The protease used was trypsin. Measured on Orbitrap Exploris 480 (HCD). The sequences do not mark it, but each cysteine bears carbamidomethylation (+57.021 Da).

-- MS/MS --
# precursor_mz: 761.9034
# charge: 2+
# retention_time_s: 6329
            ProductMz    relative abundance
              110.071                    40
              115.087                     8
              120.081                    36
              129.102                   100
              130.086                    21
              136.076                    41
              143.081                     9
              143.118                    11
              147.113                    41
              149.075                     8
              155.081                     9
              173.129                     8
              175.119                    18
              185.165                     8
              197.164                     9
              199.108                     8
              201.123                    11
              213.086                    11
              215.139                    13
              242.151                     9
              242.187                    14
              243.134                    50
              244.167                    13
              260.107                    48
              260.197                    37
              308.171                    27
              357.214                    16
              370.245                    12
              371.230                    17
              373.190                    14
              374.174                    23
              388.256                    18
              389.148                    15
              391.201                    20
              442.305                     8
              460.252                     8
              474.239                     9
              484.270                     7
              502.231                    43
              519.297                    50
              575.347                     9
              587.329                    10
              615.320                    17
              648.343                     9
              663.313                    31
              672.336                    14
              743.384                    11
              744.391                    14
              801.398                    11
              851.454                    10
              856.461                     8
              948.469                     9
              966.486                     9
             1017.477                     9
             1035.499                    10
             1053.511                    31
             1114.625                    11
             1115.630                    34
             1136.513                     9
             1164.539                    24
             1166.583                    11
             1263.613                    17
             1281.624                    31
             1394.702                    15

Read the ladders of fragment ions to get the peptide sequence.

Precursor m/z 761.9034, charge 2+, neutral mass 1521.792 Da.

The y-ion series, read from the C-terminus, with a start of 19.018 (water plus a proton):
y1 147.113: +128.095 = K
y2 260.197: +113.084 = L/I
y ion 575.347: +315.150 = a gap that this step does not resolve
y ion 851.454: +276.107 = maybe E + F; order not shown
y ion 966.486: +115.032 = D
y ion 1053.511: +87.025 = S
y ion 1166.583: +113.072 = L/I
y ion 1281.624: +115.041 = D
y ion 1394.702: +113.078 = L/I
The whole peptide (MH+) lies 128.10 above the last y ion, matching K

Take a proton (1.007) as the start and read the b series from the N-terminus:
b2 242.187: +241.180 = maybe K + L/I; order not shown
b3 357.214: +115.027 = D
b ion 801.398: +444.184 = a gap that this step does not resolve
b ion 948.469: +147.071 = F
b ion 1035.499: +87.030 = S
b ion 1164.539: +129.040 = E
b ion 1263.613: +99.074 = V
Going from the last b ion to the whole peptide (MH+ minus water): 241.18 = maybe K + L/I; order not shown

Across the two ladders, b 801.398 to the complement of y 851.454: 129.05 = E

The matching sequence is KLDISDEFSEVIK, which has a calculated mass of 1521.793 Da. The steps do not tell L from I, so the letters chosen there are not shown by the ladders.

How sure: high
Fragment assignments: 147.113 y1 | 260.197 y2 | 575.347 y5 | 851.454 y7 | 966.486 y8 | 1053.511 y9 | 1166.583 y10 | 1281.624 y11 | 1394.702 y12 | 242.187 b2 | 357.214 b3 | 801.398 b7 | 948.469 b8 | 1035.499 b9 | 1164.539 b10 | 1263.613 b11 | 129.102 y1-H2O | 130.086 y1-NH3 | 1017.477 b9-H2O | 120.081 imm(F)